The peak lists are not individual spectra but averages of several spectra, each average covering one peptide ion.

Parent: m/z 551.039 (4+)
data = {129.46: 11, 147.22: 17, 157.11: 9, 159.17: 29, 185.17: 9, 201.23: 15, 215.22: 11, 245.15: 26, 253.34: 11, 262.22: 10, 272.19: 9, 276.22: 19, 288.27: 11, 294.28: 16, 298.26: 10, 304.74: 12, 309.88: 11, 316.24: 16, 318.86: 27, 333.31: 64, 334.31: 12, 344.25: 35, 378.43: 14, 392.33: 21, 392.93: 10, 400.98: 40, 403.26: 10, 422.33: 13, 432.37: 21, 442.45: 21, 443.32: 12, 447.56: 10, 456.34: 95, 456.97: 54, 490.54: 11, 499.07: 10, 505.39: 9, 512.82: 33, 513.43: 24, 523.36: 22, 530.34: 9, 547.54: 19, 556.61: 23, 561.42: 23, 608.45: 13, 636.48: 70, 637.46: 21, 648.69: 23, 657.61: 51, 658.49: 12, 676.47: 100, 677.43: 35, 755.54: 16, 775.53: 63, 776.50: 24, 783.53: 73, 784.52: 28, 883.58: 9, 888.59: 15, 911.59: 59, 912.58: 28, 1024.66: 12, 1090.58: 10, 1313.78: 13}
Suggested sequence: RHQTLFQLSSDLVDEVWK (very high)
Molecular formula: C99H153N27O30; Monoisotopic mass: 2200.1277 Da; Share of listed intensity explained: 69%; Bonds covered: 15 of 17; Residues whose order the peaks leave open: R1-H2, S10-D11
Marked peaks: {"147.22": "y1", "159.17": "immonium W", "262.22": "b4^2+", "276.22": "b2-H2O", "294.28": "b2", "316.24": "y2-NH3", "318.86": "b5^2+", "333.31": "y2", "392.33": "b6^2+", "422.33": "b3", "432.37": "y3", "456.34": "b7^2+", "505.39": "b4-H2O", "512.82": "b8^2+", "523.36": "b4", "547.54": "b9-H2O^2+", "556.61": "b9^2+", "561.42": "y4", "608.45": "a5", "636.48": "b5", "637.46": "b5 iso1", "657.61": "b11^2+", "676.47": "y5", "677.43": "y5 iso1", "755.54": "a6", "775.53": "y6", "776.50": "y6 iso1", "783.53": "b6 or y13^2+", "883.58": "a7", "888.59": "y7", "911.59": "b7", "912.58": "b7 iso1", "1024.66": "b8", "1090.58": "y9", "1313.78": "b11"}

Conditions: Derived from Zea mays. Fragmentation = HCD. Expect fragment mass errors of up to 0.5 m/z.